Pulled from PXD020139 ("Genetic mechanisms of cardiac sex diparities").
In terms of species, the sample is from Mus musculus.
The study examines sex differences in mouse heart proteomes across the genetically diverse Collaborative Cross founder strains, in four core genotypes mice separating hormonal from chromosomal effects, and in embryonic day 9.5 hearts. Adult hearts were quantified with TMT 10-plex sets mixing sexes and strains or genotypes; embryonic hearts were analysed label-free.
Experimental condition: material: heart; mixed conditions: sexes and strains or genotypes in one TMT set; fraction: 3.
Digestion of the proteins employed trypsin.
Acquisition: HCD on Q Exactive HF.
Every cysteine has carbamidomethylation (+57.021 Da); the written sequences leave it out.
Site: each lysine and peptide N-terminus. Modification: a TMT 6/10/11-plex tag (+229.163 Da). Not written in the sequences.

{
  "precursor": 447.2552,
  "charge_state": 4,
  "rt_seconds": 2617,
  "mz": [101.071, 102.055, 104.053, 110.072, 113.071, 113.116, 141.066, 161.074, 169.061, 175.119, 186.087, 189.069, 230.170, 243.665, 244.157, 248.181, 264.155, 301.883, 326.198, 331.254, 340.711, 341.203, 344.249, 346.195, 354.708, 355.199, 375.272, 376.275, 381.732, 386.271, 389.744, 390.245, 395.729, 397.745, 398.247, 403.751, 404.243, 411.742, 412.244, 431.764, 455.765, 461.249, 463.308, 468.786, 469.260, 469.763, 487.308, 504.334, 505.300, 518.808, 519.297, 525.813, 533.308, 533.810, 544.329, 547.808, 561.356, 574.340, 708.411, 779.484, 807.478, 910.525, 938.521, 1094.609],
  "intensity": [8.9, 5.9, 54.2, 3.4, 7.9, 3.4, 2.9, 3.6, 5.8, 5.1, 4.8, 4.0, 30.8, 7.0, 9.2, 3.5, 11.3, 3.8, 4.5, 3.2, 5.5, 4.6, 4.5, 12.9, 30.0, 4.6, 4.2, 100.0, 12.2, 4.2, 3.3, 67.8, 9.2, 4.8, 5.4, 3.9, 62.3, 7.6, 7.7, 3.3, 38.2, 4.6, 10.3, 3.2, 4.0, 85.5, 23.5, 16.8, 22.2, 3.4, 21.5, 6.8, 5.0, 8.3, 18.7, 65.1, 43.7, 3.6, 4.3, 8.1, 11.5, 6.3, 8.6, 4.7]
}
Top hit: RHQGVMVGMGQK
How sure: firm
Not ruled out: none
Modifications: only the fixed ones
Formula: C70[13C]8H134N22[15N]2O19S2
Calculated mass: 1784.9908 Da
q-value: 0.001
Termini: one end was not made by the enzyme
Order not fixed by the main ion series: H2-Q3
Annotation:
376.28  y1+
504.33  y2+
561.36  y3+
386.27  b1+
326.20  b3++
708.41  b4+
354.71  b4++
807.48  b5+
404.24  b5++
938.52  b6+
469.76  b6++
519.30  b7++
1094.61  b8+
547.81  b8++
487.31  y2-NH3+
244.16  y2-NH3++
544.33  y3-NH3+
346.20  b4-NH3++
395.73  b5-NH3++
461.25  b6-NH3++
779.48  a5+
910.53  a6+
161.07  internal-GM-CO
186.09  internal-QG
189.07  internal-GM
101.07  imm. Q
104.05  imm. M
110.07  imm. H
230.17  intact tag